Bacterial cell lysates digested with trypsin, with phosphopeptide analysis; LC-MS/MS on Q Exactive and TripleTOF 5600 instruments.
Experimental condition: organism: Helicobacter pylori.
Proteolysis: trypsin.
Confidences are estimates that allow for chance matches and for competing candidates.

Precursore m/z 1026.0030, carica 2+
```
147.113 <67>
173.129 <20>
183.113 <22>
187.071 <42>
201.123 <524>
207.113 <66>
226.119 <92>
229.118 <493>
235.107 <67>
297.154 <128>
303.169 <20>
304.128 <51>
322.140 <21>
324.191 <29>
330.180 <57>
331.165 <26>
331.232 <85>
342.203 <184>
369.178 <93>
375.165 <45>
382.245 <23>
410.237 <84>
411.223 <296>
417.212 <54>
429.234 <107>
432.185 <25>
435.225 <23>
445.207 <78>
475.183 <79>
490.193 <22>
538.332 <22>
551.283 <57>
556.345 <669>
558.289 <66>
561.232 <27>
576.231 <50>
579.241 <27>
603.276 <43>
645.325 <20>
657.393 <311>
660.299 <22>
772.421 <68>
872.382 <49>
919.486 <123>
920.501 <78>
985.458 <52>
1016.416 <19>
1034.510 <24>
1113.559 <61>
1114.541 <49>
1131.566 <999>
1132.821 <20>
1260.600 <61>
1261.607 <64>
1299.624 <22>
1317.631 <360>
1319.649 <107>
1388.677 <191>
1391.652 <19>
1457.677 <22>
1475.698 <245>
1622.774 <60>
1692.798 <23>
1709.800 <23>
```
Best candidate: DILSFSAGEPDFDTPQAIK
Estimated probability: 0.99
Modifications: none
Molecular formula: C92H139N21O32
Calculated mass: 2049.9895 Da
Intensity explained: 85%
Backbone bonds with an ion: 15 of 18
Measured neutral mass: 2049.991 Da
Stretches of unproven order: D1-I2, P15-Q16, A17-I18
Ions assigned: 1131.57: y10, 556.35: y5, 201.12: a2, 229.12: b2, 1317.63: y12, 657.39: y6, 411.22: b4-H2O, 1475.70: y14, 1388.68: y13, 342.20: b3, 297.15: PQA internal, 919.49: y8, 429.23: b4, 226.12: PQ internal, 331.23: y3, 410.24: PQAI internal, 475.18: PDFD internal, 920.50: y8 13C, 772.42: y7, 235.11: SF internal, 147.11: y1, 207.11: SF-CO internal, 558.29: b5-H2O, 1261.61: y11 13C, 1260.60: y11, 1113.56: y10-H2O, 1622.77: y15, 304.13: SFS-H2O internal, 576.23: PDFDT internal, 187.07: GE internal, 324.19: b3-H2O, 1034.51: y9, 1709.80: y16, 435.23: LSFS internal, 1457.68: y14-H2O, 1299.62: y12-H2O, 322.14: SFS internal, 645.33: b6-H2O